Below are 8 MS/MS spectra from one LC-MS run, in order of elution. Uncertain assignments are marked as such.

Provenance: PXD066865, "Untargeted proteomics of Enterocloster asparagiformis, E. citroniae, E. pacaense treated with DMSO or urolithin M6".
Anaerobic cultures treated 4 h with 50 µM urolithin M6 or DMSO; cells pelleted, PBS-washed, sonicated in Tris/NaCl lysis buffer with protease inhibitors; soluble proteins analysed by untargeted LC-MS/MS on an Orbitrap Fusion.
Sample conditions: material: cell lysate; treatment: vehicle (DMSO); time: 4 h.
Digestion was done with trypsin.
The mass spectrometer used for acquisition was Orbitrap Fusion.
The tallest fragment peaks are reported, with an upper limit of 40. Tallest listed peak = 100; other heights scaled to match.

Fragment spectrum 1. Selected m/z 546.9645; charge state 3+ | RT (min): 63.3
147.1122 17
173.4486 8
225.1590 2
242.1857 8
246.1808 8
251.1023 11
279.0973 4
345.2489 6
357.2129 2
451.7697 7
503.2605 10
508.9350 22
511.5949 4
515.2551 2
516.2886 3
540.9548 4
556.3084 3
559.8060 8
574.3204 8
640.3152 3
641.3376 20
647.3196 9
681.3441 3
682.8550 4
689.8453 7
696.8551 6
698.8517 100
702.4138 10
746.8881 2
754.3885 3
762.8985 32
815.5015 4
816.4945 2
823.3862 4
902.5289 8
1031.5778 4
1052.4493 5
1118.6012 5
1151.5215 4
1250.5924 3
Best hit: LKDYSESLKNDVVK selected as M+1
Probability: 0.99
Explained peaks: 147.1122 = y(1); 225.1590 = b(2)-NH3; 242.1857 = b(2); 246.1808 = y(2); 251.1023 = YS internal; 279.0973 = DY internal; 345.2489 = y(3); 357.2129 = b(3); 451.7697 = y(8)++; 508.9350 = y(13)+++; 516.2886 = y(9)++; 540.9548 = precursor-NH3+++; 556.3084 = y(5)-H2O; 559.8060 = y(10)++; 574.3204 = y(5); 641.3376 = y(11)++; 647.3196 = b(11)++; 689.8453 = y(12)-H2O++; 696.8551 = b(12)++; 698.8517 = y(12)++; 702.4138 = y(6); 754.3885 = y(13)-NH3++; 762.8985 = y(13)++; 815.5015 = y(7); 823.3862 = b(7); 902.5289 = y(8); 1031.5778 = y(9); 1118.6012 = y(10)

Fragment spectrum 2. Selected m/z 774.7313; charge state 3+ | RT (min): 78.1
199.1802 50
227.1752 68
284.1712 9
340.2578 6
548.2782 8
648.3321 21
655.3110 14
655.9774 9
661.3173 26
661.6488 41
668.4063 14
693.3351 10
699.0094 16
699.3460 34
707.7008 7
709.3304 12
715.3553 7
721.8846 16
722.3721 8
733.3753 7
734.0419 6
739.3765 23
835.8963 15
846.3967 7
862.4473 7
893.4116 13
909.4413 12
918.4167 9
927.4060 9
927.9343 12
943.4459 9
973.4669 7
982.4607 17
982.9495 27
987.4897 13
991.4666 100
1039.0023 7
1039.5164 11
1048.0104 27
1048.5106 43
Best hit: LLLPVDHVEGKEFSNETEHK selected as M+1
Probability: 0.90
Explained peaks: 199.1802 = a(2); 227.1752 = b(2); 284.1712 = y(2); 340.2578 = b(3); 661.3173 = y(17)+++; 661.6488 = y(17)+++ isotope; 699.0094 = y(18)+++; 699.3460 = y(18)+++ isotope; 835.8963 = y(14)++; 893.4116 = y(15)++; 982.4607 = y(17)-H2O++; 982.9495 = y(17)-NH3++; 991.4666 = y(8); 1039.0023 = y(18)-H2O++; 1048.0104 = y(18)++; 1048.5106 = y(18)++ isotope

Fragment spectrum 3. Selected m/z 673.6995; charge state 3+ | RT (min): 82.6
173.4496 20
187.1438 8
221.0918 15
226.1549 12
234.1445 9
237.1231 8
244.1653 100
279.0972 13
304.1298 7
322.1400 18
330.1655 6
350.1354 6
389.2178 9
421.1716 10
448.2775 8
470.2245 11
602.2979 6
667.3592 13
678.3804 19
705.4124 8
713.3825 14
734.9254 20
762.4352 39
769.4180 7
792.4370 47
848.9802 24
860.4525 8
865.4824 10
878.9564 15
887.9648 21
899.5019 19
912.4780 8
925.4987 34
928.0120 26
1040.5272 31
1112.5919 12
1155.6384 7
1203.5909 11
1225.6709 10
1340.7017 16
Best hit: YGTLDITVNLSKPEKDPK selected as M+1
Probability: 0.99
Explained peaks: 221.0918 = b(2); 226.1549 = y(2)-H2O; 244.1653 = y(2); 304.1298 = b(3)-H2O; 322.1400 = b(3); 330.1655 = TLD internal; 470.2245 = PEKD internal; 667.3592 = precursor-H2O+++; 678.3804 = y(12)++; 713.3825 = y(6); 734.9254 = y(13)++; 792.4370 = y(14)++; 848.9802 = y(15)++; 878.9564 = b(16)-H2O++; 887.9648 = b(16)++; 899.5019 = y(16)++; 928.0120 = y(17)++; 1155.6384 = y(10)

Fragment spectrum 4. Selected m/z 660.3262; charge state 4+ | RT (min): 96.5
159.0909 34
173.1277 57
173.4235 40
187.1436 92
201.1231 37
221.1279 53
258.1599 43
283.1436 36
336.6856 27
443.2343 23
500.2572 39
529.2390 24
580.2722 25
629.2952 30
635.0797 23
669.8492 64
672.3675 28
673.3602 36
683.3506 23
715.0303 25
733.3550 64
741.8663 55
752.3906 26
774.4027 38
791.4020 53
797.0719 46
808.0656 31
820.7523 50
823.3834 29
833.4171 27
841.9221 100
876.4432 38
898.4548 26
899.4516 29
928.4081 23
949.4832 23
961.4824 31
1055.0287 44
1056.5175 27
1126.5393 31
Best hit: WVNEPDTLTVQEITHKDYTGYK selected as M+1
Probability: 0.60
Explained peaks: 159.0909 = immonium W; 258.1599 = a(2); 529.2390 = b(4); 733.3550 = y(12)-NH3++; 741.8663 = y(12)++; 791.4020 = y(13)++; 833.4171 = y(14)-NH3++; 841.9221 = y(14)++; 898.4548 = y(15)++; 1055.0287 = y(18)++; 1056.5175 = b(9)

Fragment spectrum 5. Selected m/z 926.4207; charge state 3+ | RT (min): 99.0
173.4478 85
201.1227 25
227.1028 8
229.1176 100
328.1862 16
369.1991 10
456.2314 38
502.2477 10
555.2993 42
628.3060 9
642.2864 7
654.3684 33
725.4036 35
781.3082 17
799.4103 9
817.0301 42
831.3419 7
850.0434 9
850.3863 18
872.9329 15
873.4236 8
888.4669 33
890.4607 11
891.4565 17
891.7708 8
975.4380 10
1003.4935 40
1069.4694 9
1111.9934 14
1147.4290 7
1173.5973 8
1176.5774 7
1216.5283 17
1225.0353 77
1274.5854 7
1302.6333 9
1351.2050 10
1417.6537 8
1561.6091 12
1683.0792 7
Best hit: VEVPESWKNC[+58.0055]EDEGLDYAVVSHGR selected as M+1
Probability: 0.90
Explained peaks: 201.1227 = a(2); 227.1028 = PE internal; 229.1176 = b(2); 328.1862 = b(3); 369.1991 = y(3); 456.2314 = y(4); 502.2477 = y(9)++; 555.2993 = y(5); 628.3060 = PESWK internal; 654.3684 = y(6); 725.4036 = y(7); 817.0301 = y(21)+++; 888.4669 = y(8); 975.4380 = y(17)++; 1003.4935 = y(9); 1111.9934 = y(19)++; 1173.5973 = y(11); 1216.5283 = y(21)-NH3++; 1225.0353 = y(21)++; 1274.5854 = y(22)++; 1302.6333 = y(12); 1417.6537 = y(13)

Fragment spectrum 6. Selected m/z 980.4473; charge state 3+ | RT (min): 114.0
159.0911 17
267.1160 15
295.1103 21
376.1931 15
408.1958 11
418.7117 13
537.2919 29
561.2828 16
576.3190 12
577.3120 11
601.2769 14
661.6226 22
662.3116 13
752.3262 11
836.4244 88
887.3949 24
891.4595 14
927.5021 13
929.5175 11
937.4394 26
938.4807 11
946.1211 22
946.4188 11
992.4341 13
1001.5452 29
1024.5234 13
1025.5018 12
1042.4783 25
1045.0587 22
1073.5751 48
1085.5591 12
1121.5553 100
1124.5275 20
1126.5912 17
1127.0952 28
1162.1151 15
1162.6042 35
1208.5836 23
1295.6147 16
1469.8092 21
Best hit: MYIANATGC[+58.0055]SSIW[+15.9949]GNSSPSTPYTVNSR selected as M+1
Probability: 0.65
Next best: M[+15.9949]YIANATGC[+58.0055]SSIWGNSSPSTPYTVNSR selected as M+1 (0.20)
Positional isomers that this scan does not fully resolve.
Explained peaks (first sequence): 159.0911 = immonium W; 267.1160 = a(2); 295.1103 = b(2); 376.1931 = y(3); 408.1958 = b(3); 418.7117 = y(7)++; 561.2828 = y(10)++; 576.3190 = y(5); 662.3116 = PYTVNS internal; 836.4244 = y(7); 1024.5234 = y(9); 1121.5553 = y(10); 1208.5836 = y(11); 1295.6147 = y(12)

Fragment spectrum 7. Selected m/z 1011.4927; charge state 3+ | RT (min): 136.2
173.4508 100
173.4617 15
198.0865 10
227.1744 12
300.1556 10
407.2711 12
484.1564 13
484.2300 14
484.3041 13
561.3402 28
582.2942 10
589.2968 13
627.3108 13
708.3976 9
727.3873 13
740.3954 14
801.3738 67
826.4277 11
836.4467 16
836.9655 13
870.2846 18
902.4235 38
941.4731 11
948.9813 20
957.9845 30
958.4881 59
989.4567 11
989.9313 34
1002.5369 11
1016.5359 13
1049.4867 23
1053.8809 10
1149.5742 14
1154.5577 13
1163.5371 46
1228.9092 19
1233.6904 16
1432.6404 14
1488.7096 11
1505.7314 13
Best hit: DAIQQALAESQNTGVTGALNFTPDGDIER selected as M+1
Probability: 0.90
Explained peaks: 300.1556 = b(3); 589.2968 = y(5); 627.3108 = b(6); 740.3954 = b(7); 801.3738 = y(7); 902.4235 = y(8); 1049.4867 = y(9); 1163.5371 = y(10); 1488.7096 = y(14)-NH3; 1505.7314 = y(14)

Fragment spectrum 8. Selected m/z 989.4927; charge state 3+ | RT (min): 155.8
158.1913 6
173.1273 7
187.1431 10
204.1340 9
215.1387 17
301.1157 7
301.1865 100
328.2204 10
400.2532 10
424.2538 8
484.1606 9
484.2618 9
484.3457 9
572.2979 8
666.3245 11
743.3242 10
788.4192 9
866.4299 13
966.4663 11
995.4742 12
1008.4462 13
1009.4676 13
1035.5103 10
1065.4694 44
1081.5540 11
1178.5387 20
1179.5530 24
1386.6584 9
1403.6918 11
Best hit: TILYSLNPNDNASIASIIGC[+58.0055]FQGDVPGK selected as M+1
Probability: 0.90
Explained peaks: 187.1431 = a(2); 204.1340 = y(2); 215.1387 = b(2); 301.1157 = DNA internal; 301.1865 = y(3); 328.2204 = b(3); 400.2532 = y(4); 572.2979 = y(6); 788.4192 = b(7)-NH3; 966.4663 = y(19)-H2O++; 1008.4462 = y(9); 1065.4694 = y(10); 1178.5387 = y(11); 1386.6584 = b(13)-NH3; 1403.6918 = b(13)